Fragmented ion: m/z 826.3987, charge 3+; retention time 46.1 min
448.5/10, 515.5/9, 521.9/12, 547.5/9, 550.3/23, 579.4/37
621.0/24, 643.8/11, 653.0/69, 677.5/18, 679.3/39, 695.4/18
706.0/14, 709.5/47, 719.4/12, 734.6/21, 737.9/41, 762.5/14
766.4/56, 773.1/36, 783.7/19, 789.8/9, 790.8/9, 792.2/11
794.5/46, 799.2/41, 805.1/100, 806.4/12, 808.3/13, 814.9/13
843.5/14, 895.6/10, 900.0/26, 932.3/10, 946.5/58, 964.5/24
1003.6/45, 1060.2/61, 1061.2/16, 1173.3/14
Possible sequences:
  [+229.1629]-TAIHTAAM[+15.9949]DM[+15.9949]LGGPGIESQC[+57.0215]R (99%)
Modified residues: a TMT 6/10/11-plex tag on the N-terminus, oxidation on M8, oxidation on M10 and carbamidomethylation on C20 | Precursor mass error: +1.3 ppm | Matched intensity: 52% | Bonds covered: 11 of 20 | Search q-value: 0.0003 | Taxon: Homo sapiens | Measured neutral mass: 2476.174 Da | Order not fixed by the main ion series: T1-I3, H4-A7, M8-D9, S18-R21
Peaks accounted for: 550.3 is y4; 679.3 is y5; 946.5 is y8; 1003.6 is y9; 515.5 is b3; 895.6 is b7; 448.5 is b7(2+); 579.4 is b9(2+); 653.0 is b10(2+); 709.5 is b11(2+); 737.9 is b12(2+); 766.4 is b13(2+); 814.9 is b14(2+); 843.5 is b15(2+); 900.0 is b16(2+); 964.5 is b17(2+); 643.8 is b10-18(2+); 521.9 is b8(2+) or y10-18(2+); 792.2 is y14(2+) or y6

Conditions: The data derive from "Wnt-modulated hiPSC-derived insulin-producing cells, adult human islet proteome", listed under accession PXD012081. Derived from Homo sapiens. The sample: run type: fraction series; material: hiPSC-derived pancreatic endocrine cells and adult pancreatic islets (mixed in TMT pool); extract: basic pH reversed-phase peptide fraction. Proteins were subjected to digestion with trypsin. Instrument: Orbitrap Fusion (fragmentation by CID). The fragment scans are low resolution (about ±0.5 m/z).